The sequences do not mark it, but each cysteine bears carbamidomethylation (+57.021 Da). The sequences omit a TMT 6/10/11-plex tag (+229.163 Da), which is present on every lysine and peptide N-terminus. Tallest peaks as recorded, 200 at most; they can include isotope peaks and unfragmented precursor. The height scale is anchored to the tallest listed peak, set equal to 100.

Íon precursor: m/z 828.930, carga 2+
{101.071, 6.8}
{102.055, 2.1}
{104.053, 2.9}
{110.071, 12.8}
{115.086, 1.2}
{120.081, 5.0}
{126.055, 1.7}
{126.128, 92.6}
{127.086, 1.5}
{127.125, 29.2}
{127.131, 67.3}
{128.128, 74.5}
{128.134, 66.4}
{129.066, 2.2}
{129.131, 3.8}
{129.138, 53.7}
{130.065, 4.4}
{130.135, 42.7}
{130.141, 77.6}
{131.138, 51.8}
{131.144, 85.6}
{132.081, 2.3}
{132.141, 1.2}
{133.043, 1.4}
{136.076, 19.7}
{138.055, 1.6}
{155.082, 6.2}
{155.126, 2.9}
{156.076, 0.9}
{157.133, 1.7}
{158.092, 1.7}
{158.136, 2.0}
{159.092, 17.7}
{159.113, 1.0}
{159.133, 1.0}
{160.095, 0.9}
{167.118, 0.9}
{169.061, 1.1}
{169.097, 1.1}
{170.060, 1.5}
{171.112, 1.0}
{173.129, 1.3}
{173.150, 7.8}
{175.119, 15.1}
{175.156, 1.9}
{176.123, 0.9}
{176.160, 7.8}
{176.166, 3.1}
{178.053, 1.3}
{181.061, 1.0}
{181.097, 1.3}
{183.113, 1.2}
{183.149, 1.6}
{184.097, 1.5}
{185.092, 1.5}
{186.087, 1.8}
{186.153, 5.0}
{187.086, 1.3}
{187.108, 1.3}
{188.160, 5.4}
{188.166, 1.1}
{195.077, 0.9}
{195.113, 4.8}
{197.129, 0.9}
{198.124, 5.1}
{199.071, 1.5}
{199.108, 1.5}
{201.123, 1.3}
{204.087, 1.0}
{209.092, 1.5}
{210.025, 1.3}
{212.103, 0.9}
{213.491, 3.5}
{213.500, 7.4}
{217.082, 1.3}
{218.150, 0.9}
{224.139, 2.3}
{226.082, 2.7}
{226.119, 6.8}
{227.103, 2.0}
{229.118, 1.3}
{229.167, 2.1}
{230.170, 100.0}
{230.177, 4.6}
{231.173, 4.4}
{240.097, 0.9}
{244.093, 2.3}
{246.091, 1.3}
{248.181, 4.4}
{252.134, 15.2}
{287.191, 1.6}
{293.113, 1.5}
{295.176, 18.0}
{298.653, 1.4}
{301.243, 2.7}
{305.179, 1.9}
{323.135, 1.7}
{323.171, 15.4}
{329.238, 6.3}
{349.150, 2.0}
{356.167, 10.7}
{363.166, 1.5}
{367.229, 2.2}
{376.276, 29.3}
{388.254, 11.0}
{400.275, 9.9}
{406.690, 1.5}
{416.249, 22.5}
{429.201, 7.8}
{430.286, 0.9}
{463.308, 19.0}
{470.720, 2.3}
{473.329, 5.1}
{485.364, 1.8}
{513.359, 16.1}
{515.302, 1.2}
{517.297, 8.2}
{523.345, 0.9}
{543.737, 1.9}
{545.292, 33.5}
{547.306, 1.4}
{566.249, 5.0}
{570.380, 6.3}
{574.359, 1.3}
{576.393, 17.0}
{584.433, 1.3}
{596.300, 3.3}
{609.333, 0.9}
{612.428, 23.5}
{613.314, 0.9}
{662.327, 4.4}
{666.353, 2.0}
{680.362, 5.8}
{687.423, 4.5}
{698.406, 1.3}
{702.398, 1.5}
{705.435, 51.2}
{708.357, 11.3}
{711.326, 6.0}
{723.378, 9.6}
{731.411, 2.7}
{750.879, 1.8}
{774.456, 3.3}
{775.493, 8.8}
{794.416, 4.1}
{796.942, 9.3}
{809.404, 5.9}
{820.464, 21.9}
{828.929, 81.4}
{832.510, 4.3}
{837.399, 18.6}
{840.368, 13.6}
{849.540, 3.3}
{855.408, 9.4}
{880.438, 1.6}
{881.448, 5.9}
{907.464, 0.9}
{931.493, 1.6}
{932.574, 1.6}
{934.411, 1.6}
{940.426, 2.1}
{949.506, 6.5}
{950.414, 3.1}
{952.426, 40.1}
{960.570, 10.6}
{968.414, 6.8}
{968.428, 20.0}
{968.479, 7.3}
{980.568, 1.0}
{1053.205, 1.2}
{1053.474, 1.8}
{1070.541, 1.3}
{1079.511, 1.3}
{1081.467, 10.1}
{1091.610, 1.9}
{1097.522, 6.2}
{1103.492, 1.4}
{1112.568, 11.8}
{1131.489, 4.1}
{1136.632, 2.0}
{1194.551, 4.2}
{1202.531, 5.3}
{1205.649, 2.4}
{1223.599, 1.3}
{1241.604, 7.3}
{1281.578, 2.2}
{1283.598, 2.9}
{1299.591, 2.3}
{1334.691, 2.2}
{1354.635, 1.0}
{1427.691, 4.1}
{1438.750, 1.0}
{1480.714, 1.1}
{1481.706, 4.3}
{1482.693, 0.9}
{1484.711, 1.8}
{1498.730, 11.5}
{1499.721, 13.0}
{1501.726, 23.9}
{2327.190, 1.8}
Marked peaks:
102.055: imm(E)
126.128: tag reporter
127.125: tag reporter
127.131: tag reporter
128.128: tag reporter
128.134: tag reporter
129.131: tag reporter
129.138: tag reporter
130.135: tag reporter
130.141: tag reporter
131.138: tag reporter
131.144: tag reporter
132.141: tag reporter isotope
136.076: imm(Y)
159.092: imm(W)
160.095: imm(W) isotope
230.170: tag ion
231.173: tag ion isotope
376.276: y1
388.254: a1
416.249: b1
463.308: y2
517.297: a2
545.292: b2
576.393: y3
680.362: a3
687.423: y4-H2O
705.435: y4
708.357: b3
809.404: a4
820.464: y5
828.929: p 2+
837.399: b4
931.493: y6-H2O
934.411: b5-H2O
949.506: y6
952.426: b5
1053.474: a6
1081.467: b6
1112.568: y7
1194.551: b7
1223.599: y8-H2O
1241.604: y8
1281.578: b8
Peptide candidates: {"WEYEN[Deamidated]ELSK": "99%"}
Mods: deamidation on N5
Explained intensity: 66%
Bonds covered: 8 of 8
Protein's organism: Homo sapiens
Measured neutral mass: 1655.845 Da
Order not fixed by the main ion series: none

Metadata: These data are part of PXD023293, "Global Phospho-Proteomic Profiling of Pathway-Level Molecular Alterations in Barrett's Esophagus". Taxonomy: Homo sapiens. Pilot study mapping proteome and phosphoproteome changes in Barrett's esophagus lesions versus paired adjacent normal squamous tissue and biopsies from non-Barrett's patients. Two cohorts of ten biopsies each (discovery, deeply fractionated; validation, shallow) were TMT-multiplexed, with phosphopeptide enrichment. The digestion used trypsin. The data come from Q Exactive HF-X. The peak lists were processed by MaxQuant, which moves fragments of known charge to their 1+ m/z.